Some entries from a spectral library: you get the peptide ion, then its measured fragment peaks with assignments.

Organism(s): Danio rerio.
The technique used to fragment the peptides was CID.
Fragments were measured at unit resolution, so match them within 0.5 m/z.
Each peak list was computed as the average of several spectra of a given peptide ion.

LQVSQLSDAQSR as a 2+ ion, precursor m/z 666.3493
225.0(23) / 242.0(43) b2 / 262.0(18) y2 / 341.2(37) b3 / 342.2(15)
390.2(28) y3 / 428.6(16) / 429.2(24) / 461.4(100) y4 / 462.4(27) y4 iso1
537.6(22) / 538.4(20) / 539.4(20) b5-NH3 / 556.4(19) b5 / 575.8(23)
576.4(48) y5 / 577.4(19) y5 iso1 / 588.0(15) / 614.4(27) / 616.8(26)
619.8(15) / 621.6(20) / 633.4(15) / 634.0(19) / 637.8(15)
640.8(23) / 645.6(20) / 646.6(19) / 647.8(21) / 648.8(37)
649.4(25) / 649.8(20) / 651.4(21) b6-H2O / 652.4(18) / 655.8(17)
656.4(18) / 656.8(17) / 657.4(51) / 657.8(53) prec-H2O(2+) / 658.4(36)
663.4(58) y6 / 668.8(17) / 669.4(28) b6 / 738.6(23) b7-H2O / 756.6(16) b7
776.4(76) y7 / 777.4(33) y7 iso1 / 778.4(17) / 797.0(18) / 871.6(22) b8
873.0(16) / 884.8(23) / 893.8(38) / 904.6(27) y8 / 942.6(16) b9
991.6(96) y9 / 992.6(28) y9 iso1 / 993.4(17) / 1070.6(16) b10 / 1071.6(17)
1074.6(21) / 1090.6(82) y10 / 1091.6(42) y10 iso1 / 1092.6(26)
Match probability: 0.99

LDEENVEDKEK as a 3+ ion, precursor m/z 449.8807
183.0(10) / 184.0(3) / 201.0(6) / 202.6(3) / 229.0(15) b2
230.0(2) / 260.2(3) / 316.2(2) / 355.2(2) / 358.2(2)
373.4(2) / 374.2(3) / 382.2(2) / 404.4(5) / 405.4(2)
417.0(2) / 426.2(3) / 428.6(2) / 429.0(2) / 431.4(10) y7(2+)
431.8(5) / 434.6(3) / 438.8(2) / 439.2(2) / 444.0(11) prec-H2O(3+)
444.6(9) / 445.4(2) / 452.8(6) / 454.4(2) / 486.0(2)
486.8(6) / 487.4(3) / 495.8(10) y8(2+) / 496.4(7) / 496.8(4)
519.4(4) y4 / 520.6(2) / 543.0(2) / 551.4(62) y9-H2O(2+) / 551.8(33)
552.8(4) / 559.8(15) / 560.4(100) y9(2+) / 560.8(53) / 561.8(6)
577.8(2) / 586.8(2) / 587.4(2) / 599.8(3) / 601.4(3)
608.8(10) y10-H2O(2+) / 609.4(8) / 609.8(2) / 610.4(2) / 617.8(86) y10(2+)
618.8(26) / 619.2(9) / 620.2(2) / 622.8(2) / 630.4(3)
648.4(6) y5 / 649.4(3) y5 iso1 / 831.4(2) / 861.4(2) y7
Match probability: 0.99

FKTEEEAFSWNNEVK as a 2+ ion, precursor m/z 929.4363
489.4(23) y4 or b4-NH3 / 561.2(23) / 600.4(25) / 603.4(24) y5 / 715.4(59)
716.4(39) / 726.8(21) / 747.4(35) b6-NH3 / 764.4(41) b6 / 789.4(33) y6
790.4(25) / 799.0(31) / 814.0(33) / 817.4(25) b7-H2O / 835.4(41) b7
836.2(21) / 841.2(20) / 842.8(23) / 845.4(21) / 859.4(34)
860.8(22) / 861.8(21) / 866.6(32) / 876.4(92) y7 / 877.4(59) y7 iso1
878.4(34) / 898.4(27) / 899.4(31) / 911.4(36) / 912.0(36)
916.2(41) / 919.8(25) / 920.8(100) prec-H2O(2+) / 921.4(92) / 922.4(57)
970.6(27) / 982.6(63) b8 / 983.4(35) b8 iso1 / 1006.6(20) y8-NH3 / 1023.6(61) y8
1024.6(49) y8 iso1 / 1051.4(22) / 1069.6(20) b9 / 1070.0(21) / 1094.6(42) y9
1095.6(32) y9 iso1 / 1096.6(25) / 1130.8(23) / 1139.4(27) / 1206.8(22)
1223.6(64) y10 / 1224.6(32) y10 iso1 / 1225.8(22) / 1255.6(28) b10 / 1256.6(20) b10 iso1
1352.6(24) y11 or b11-NH3 / 1481.8(37) y12 / 1565.8(25) y13-NH3 / 1566.8(22) y13-NH3 iso1 / 1582.8(40) y13
1583.8(37) y13 iso1 / 1584.8(24) / 1612.6(24) / 1711.6(28)
Match probability: 0.99

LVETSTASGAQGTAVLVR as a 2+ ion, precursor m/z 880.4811
387.0(76) y3 / 486.0(46) y4 or y10(2+) / 557.2(39) y5 / 658.2(23) y6 / 666.2(20)
684.2(18) b7-H2O / 685.2(12) / 702.2(19) b7 / 715.2(73) y7 / 735.0(13)
753.2(18) / 771.2(16) b8-H2O / 775.0(14) / 789.2(18) b8 / 810.2(16)
825.2(9) y8-H2O / 843.4(48) y8 / 845.2(18) / 853.2(14) / 862.2(44)
862.8(32) / 863.2(39) / 871.2(94) prec-H2O(2+) / 871.8(100) / 899.2(20) b10-H2O
914.4(21) y9 / 915.4(16) / 917.2(18) b10 / 971.4(54) y10 / 972.2(27)
973.4(18) / 1010.2(17) / 1027.4(16) / 1045.2(23) b11 / 1046.2(30)
1058.4(68) y11 / 1060.4(19) / 1129.4(21) y12 / 1130.6(15) y12 iso1 / 1185.4(16) b13-H2O
1203.4(16) b13 / 1256.4(23) b14-H2O / 1259.6(7) / 1274.4(22) b14 / 1276.4(14)
1337.4(16) / 1355.4(29) b15-H2O / 1356.6(28) b15-H2O iso1 / 1357.4(17) / 1373.4(34) b15
1374.6(22) b15 iso1 / 1375.2(18) / 1468.6(17) b16-H2O / 1487.6(17) / 1567.6(28) b17-H2O
1568.6(21) / 1585.6(21) b17 / 1586.6(13) b17 iso1 / 1587.8(12)
Match probability: 0.99